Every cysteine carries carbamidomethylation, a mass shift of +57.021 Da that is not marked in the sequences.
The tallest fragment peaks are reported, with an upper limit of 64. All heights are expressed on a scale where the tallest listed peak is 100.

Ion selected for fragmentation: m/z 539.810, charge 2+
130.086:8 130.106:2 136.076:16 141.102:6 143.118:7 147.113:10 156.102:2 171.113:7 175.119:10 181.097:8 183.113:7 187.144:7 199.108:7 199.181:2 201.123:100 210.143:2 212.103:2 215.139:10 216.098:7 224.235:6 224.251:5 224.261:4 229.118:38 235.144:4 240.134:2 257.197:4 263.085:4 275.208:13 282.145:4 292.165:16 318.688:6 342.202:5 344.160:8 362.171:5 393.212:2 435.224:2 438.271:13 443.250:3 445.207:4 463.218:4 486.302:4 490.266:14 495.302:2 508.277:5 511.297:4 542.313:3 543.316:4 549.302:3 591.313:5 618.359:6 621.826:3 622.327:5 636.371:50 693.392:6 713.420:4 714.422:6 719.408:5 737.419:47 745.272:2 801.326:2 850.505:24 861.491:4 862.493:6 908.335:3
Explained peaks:
| m/z | ion |
|---|---|
| 130.09 | y1-17 |
| 136.08 | immonium Y |
| 147.11 | y1 |
| 171.11 | int(TP-28) |
| 181.10 | int(TP-18) |
| 187.14 | int(IT-28) |
| 199.11 | int(TP) |
| 201.12 | a2 |
| 215.14 | int(IT) |
| 229.12 | b2 |
| 257.20 | y2-18 |
| 275.21 | y2 |
| 292.17 | int(YK) |
| 318.69 | y5(2+) |
| 342.20 | b3 |
| 344.16 | int(PTY-18) |
| 362.17 | int(PTY) |
| 393.21 | int(TYK) |
| 438.27 | y3 |
| 443.25 | b4 |
| 463.22 | int(TPTY) |
| 490.27 | int(PTYK) |
| 618.36 | y5-18 |
| 636.37 | y5 |
| 719.41 | y6-18 |
| 737.42 | y6 |
| 850.51 | y7 |
Suggested sequence: DLITPTYKK (prob. 0.99)
Modified residues: none
Calculated mass: 1077.6070 Da
Bonds covered: 6 of 8

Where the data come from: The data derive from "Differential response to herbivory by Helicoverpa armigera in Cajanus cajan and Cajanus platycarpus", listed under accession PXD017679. Origin (species): Cajanus cajan. Conditions of this sample: material: leaf. Digestion was done with trypsin. Spectra from Q Exactive HF.